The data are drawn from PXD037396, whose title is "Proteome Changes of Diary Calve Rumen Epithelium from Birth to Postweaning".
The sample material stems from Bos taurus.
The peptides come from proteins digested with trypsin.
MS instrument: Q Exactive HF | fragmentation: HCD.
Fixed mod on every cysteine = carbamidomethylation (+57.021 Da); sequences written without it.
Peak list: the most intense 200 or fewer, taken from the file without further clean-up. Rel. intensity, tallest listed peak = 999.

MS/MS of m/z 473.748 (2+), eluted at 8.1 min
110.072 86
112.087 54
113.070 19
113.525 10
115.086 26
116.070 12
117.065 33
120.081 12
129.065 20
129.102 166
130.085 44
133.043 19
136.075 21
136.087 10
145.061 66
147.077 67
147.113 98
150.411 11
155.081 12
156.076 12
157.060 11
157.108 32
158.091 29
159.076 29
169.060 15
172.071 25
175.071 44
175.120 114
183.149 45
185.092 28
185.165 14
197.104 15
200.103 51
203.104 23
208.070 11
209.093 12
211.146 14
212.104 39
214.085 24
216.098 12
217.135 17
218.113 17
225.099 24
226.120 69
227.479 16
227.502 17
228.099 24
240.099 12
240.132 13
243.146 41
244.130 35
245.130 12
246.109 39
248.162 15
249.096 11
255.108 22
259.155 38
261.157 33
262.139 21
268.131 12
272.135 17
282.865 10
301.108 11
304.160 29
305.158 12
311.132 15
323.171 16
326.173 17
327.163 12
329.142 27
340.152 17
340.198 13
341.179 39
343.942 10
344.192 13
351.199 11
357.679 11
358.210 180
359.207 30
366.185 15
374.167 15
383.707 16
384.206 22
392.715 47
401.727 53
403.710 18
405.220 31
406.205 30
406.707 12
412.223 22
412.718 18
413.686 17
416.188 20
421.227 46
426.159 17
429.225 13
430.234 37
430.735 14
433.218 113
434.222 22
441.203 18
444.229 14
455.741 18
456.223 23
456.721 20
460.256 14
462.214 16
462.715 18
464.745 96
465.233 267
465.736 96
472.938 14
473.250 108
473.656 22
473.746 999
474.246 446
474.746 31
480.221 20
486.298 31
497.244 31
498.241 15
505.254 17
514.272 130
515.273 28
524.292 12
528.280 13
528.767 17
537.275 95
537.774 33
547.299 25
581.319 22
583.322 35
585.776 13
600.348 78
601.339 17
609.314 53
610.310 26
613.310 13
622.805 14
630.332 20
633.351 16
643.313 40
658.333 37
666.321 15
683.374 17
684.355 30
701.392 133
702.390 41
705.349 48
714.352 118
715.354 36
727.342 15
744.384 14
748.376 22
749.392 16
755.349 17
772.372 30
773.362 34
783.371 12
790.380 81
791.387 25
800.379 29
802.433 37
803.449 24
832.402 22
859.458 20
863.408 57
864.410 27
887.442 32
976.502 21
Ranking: {"RFEPQNR": "confident"}
Modified residues: none | Share of listed intensity explained: 41% | Bonds covered: 5 of 6 | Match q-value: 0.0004 | Protein match: Trichohyalin (TCHH, A0A3Q1LZM5) | Organism: Bos taurus | Residues the ladder does not order: P4-Q5
Ions assigned: y1 175.120; y4 514.272; y5 643.313; y6 790.380; b3 433.218; b5 658.333; b6 772.372; y1-H2O 157.108; y1-NH3 158.091; y2-NH3 272.135; y4-NH3 497.244; y6-NH3 773.362; b3-NH3 416.188; b6-NH3 755.349; a3 405.220; a5 630.332; precursor-H2O²⁺ 464.745; precursor-NH3²⁺ 465.233; precursor²⁺ 473.746; imm. R-NH3 112.087; imm. F 120.081; b3 13C 434.222; precursor-NH3²⁺ 13C 465.736; precursor²⁺ 13C 474.246; precursor²⁺ 13C2 474.746; y4 13C 515.273; y6 13C 791.387